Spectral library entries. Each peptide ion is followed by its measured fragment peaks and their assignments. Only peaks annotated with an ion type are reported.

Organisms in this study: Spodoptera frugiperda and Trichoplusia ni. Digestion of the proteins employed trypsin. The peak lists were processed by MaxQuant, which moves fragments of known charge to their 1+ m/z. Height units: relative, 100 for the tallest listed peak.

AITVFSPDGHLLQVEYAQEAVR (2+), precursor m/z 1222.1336
110.07 7 immonium H
120.08 7 immonium F
157.13 17 a2
173.13 11 internal TV-CO
175.12 25 y1
185.13 24 b2
201.12 12 internal TV
268.17 45 b3-H2O
286.18 47 b3
345.22 13 y3
367.23 36 b4-H2O
385.25 13 b4
407.17 8 internal PDGH
474.27 6 y4
520.25 12 internal PDGHL
602.33 9 y5
633.34 7 internal PDGHLL
673.37 14 y6
836.43 27 y7
965.47 29 y8
1025.51 12 b10
1064.54 32 y9
1138.59 10 b11
1175.58 8 y10-NH3
1192.60 45 y10
1251.67 6 b12
1305.68 66 y11
1418.77 42 y12
1555.82 7 y13
1612.84 40 y14
1727.87 9 y15
1824.92 100 y16
1893.94 6 y17-H2O
1911.95 51 y17
2059.03 18 y18
Probability: 0.99

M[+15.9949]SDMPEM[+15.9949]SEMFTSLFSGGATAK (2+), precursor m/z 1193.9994
120.08 10 immonium F
129.10 10 y1-H2O
130.09 6 y1-NH3
147.11 11 y1
171.08 6 b2-CH4SO
199.11 6 internal PE-CO
217.06 6 b2-H2O
218.15 11 y2
227.10 19 internal PE
235.07 52 b2
286.10 9 b3-CH4SO
319.20 16 y3
332.09 8 b3-H2O
350.10 100 b3
374.14 31 internal PEM[+15.9949]
447.26 8 y5
481.14 10 b4
504.28 22 y6
590.21 10 internal PEM[+15.9949]SE
591.31 37 y7
738.38 37 y8
851.46 11 y9
938.49 20 y10
1039.54 32 y11
1186.61 31 y12
1317.65 14 y13
1446.68 5 y14
1533.71 16 y15
1842.86 14 y18-CH4SO
1906.86 7 y18
Probability: 0.99

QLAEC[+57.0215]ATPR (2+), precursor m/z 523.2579
175.12 35 y1
214.15 54 a2
224.14 34 b2-H2O
225.12 11 b2-NH3
242.15 14 b2
255.14 11 y2-NH3
272.17 12 y2
295.18 11 b3-H2O
296.16 14 b3-NH3
604.29 20 y5
733.33 46 y6
786.35 12 y7-H2O
804.37 100 y7
917.45 9 y8
Probability: 0.99